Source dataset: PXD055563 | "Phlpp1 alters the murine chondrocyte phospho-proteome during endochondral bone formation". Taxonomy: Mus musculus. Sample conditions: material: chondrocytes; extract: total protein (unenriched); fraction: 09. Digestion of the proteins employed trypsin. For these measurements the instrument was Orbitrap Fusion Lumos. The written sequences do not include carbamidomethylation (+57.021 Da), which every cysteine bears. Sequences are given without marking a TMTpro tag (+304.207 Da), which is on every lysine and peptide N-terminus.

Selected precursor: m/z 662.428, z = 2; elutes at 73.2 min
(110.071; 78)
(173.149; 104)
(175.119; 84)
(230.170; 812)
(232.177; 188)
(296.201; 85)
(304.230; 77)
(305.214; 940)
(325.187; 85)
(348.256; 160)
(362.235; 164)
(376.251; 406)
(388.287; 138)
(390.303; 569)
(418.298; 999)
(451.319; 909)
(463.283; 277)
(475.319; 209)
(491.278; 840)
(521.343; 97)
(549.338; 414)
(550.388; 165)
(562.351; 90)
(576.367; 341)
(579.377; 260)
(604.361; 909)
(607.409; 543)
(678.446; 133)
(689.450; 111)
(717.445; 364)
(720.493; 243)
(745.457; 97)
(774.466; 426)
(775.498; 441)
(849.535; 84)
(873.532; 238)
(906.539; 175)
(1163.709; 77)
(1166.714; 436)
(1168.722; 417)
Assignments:
mz,ion
305.214,intact tag
348.256,a1
376.251,b1
451.319,y1
475.319,b2
550.388,y2
576.367,a3
604.361,b3
607.409,y3
689.450,a4
717.445,b4
720.493,y4
774.466,b5
849.535,y5
873.532,b6
Likeliest peptide: AVELGVK
Confidence in the match: 99%
Also possible: n/a
PTMs: only the fixed ones; Formula: C48[13C]14H108N10[15N]4O16; Calculated monoisotopic mass: 1322.8419 Da; Matched intensity: 46%; Bonds covered: 6 of 6; Observed mass: 1322.841 Da; Stretches of unproven order: none